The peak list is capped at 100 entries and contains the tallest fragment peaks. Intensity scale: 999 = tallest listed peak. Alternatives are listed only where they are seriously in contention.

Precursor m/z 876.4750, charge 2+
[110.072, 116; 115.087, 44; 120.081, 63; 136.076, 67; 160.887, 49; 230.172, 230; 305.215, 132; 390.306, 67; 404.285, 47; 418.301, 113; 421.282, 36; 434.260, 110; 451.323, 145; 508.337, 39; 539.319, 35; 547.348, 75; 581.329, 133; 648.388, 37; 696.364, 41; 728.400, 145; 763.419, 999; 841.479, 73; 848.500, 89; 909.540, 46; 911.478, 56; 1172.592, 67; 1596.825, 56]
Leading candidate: [TMTpro]-EFFISEDEK[TMTpro] (very strong)
Monoisotopic mass: 1750.9275 Da | Error: +4.6 ppm | Intensity explained: 30% | Backbone bonds with an ion: 6 of 8 | Taxon: Mus musculus | Measured neutral mass: 1750.935 Da
Fragment annotation: 451.32 -> y1 | 728.40 -> b3 | 581.33 -> b2 | 305.22 -> intact tag | 434.26 -> b1 | 841.48 -> b4 | 1172.59 -> b7 | 120.08 -> immonium F | 911.48 -> y5

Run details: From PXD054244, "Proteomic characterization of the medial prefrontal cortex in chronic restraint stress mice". Biological source: Mus musculus. Experimental condition: material: medial prefrontal cortex. The proteins were cleaved with trypsin. Mass spectrometer used: Orbitrap Fusion Lumos.